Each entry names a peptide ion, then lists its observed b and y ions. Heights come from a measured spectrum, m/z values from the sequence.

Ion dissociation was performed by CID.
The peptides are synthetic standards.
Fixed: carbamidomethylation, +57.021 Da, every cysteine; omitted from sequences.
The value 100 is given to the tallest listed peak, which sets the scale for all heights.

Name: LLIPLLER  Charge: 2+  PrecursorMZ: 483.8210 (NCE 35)
227.18, 45 (b2) / 314.19, 4 (y5^2) / 340.26, 30 (b3) / 370.74, 20 (y6^2) / 417.25, 1 (y3) / 627.38, 100 (y5) /
740.47, 27 (y6)

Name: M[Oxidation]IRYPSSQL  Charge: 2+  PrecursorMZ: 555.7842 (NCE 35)
260.16, 5 (y2) / 261.13, 3 (b2) / 339.18, 2 (b5^2) / 347.19, 3 (y3) / 382.69, 3 (b6^2) / 417.23, 8 (b3) /
425.72, 6 (y7^2) / 426.21, 6 (b7^2) / 434.22, 5 (y4) / 482.27, 14 (y8^2) / 490.24, 100 (b8^2) / 531.28, 42 (y5) /
580.29, 38 (b4) / 677.34, 2 (b5) / 694.34, 4 (y6) / 764.38, 7 (b6) / 850.44, 9 (y7) / 851.41, 17 (b7) /
979.47, 5 (b8)

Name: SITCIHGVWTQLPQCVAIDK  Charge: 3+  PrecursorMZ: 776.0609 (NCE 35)
262.14, 5 (y2) / 302.17, 2 (b3) / 375.22, 3 (y3) / 417.21, 2 (y7^2) / 446.26, 5 (y4) / 465.74, 33 (y8^2) /
522.28, 9 (y9^2) / 527.76, 5 (b9^2) / 545.33, 2 (y5) / 575.29, 4 (b5) / 578.28, 5 (b10^2) / 586.31, 5 (y10^2) /
636.83, 6 (y11^2) / 642.31, 20 (b11^2) / 698.86, 64 (b12^2) / 705.36, 8 (y6) / 712.34, 8 (b6) / 729.87, 10 (y12^2) /
747.38, 10 (b13^2) / 811.41, 3 (b14^2) / 833.42, 6 (y7) / 868.43, 9 (b8) / 876.45, 6 (y15^2) / 891.43, 5 (b15^2) /
930.47, 100 (y8) / 940.96, 4 (b16^2) / 976.48, 20 (b17^2) / 1013.01, 4 (y17^2) / 1033.02, 16 (b18^2) / 1043.56, 15 (y9) /
1054.51, 7 (b9) / 1063.53, 17 (y18^2) / 1090.54, 9 (b19^2) / 1155.56, 3 (b10) / 1171.61, 3 (y10) / 1283.62, 4 (b11) /
1396.70, 10 (b12)

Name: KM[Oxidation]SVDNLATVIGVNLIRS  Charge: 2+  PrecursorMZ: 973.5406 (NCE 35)
488.32, 8 (y4) / 577.27, 20 (b5) / 602.36, 40 (y5) / 691.31, 4 (b6) / 701.43, 12 (y6) / 758.45, 100 (y7) /
786.43, 4 (b15^2) / 804.39, 12 (b7) / 835.98, 16 (y16^2) / 842.97, 8 (b16^2) / 871.54, 80 (y8) / 875.43, 12 (b8) /
909.49, 16 (y17^2) / 921.02, 72 (b17^2) / 1071.65, 56 (y10) / 1075.55, 20 (b10) / 1142.69, 72 (y11) / 1188.63, 28 (b11) /
1245.65, 4 (b12) / 1255.77, 16 (y12) / 1344.72, 16 (b13) / 1369.82, 72 (y13) / 1484.84, 24 (y14) / 1583.91, 8 (y15) /
1670.94, 20 (y16) / 1684.93, 4 (b16)

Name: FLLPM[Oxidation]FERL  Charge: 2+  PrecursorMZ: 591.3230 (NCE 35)
261.16, 41 (b2) / 288.20, 2 (y2) / 374.24, 21 (b3) / 404.70, 38 (y6^2) / 417.25, 1 (y3) / 461.25, 45 (y7^2) /
525.78, 10 (b8^2) / 564.31, 2 (y4) / 711.35, 1 (y5) / 808.40, 100 (y6) / 921.49, 20 (y7)

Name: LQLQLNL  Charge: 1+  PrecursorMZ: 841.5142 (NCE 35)
242.15, 9 (b2) / 355.23, 26 (b3) / 359.23, 4 (y3) / 483.29, 30 (b4) / 487.29, 19 (y4) / 596.38, 79 (b5) /
600.37, 45 (y5) / 710.42, 100 (b6) / 728.43, 10 (y6)

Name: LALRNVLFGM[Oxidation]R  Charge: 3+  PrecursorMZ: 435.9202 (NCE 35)
185.13, 4 (b2) / 263.63, 17 (y4^2) / 320.17, 23 (y5^2) / 322.15, 1 (y2) / 334.22, 28 (b6^2) / 379.18, 22 (y3) /
390.76, 45 (b7^2) / 454.31, 2 (b4) / 464.29, 10 (b8^2) / 504.77, 1 (y8^2) / 526.24, 100 (y4) / 561.32, 35 (y9^2) /
568.36, 1 (b5) / 596.83, 7 (y10^2) / 639.33, 11 (y5) / 667.42, 27 (b6) / 780.51, 8 (b7)

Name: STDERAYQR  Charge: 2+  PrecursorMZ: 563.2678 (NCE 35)
175.12, 4 (y1) / 269.14, 1 (y4^2) / 303.18, 2 (y2) / 347.19, 17 (y5^2) / 412.18, 100 (b7^2) / 466.24, 3 (y3) /
469.23, 4 (y7^2) / 519.75, 2 (y8^2) / 537.28, 9 (y4) / 589.26, 2 (b5) / 823.36, 3 (b7) / 951.42, 7 (b8)

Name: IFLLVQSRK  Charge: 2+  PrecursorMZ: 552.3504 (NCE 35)
259.66, 2 (y4^2) / 261.16, 69 (b2) / 303.21, 4 (y2) / 309.19, 5 (y5^2) / 365.73, 8 (y6^2) / 374.24, 63 (b3) /
390.25, 24 (y3) / 422.27, 92 (y7^2) / 479.30, 3 (b8^2) / 487.33, 26 (b4) / 495.81, 55 (y8^2) / 518.30, 67 (y4) /
586.40, 7 (b5) / 617.37, 100 (y5) / 714.45, 5 (b6) / 730.46, 81 (y6) / 801.49, 4 (b7) / 843.54, 76 (y7) /
957.59, 18 (b8) / 990.61, 4 (y8)

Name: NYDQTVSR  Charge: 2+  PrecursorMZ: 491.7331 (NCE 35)
175.12, 2 (y1) / 262.15, 16 (y2) / 278.11, 32 (b2) / 295.67, 1 (y5^2) / 361.22, 9 (y3) / 393.14, 8 (b3) /
434.71, 19 (y7^2) / 462.27, 17 (y4) / 521.20, 5 (b4) / 590.33, 16 (y5) / 622.25, 4 (b5) / 705.35, 100 (y6) /
721.32, 5 (b6) / 868.42, 2 (y7)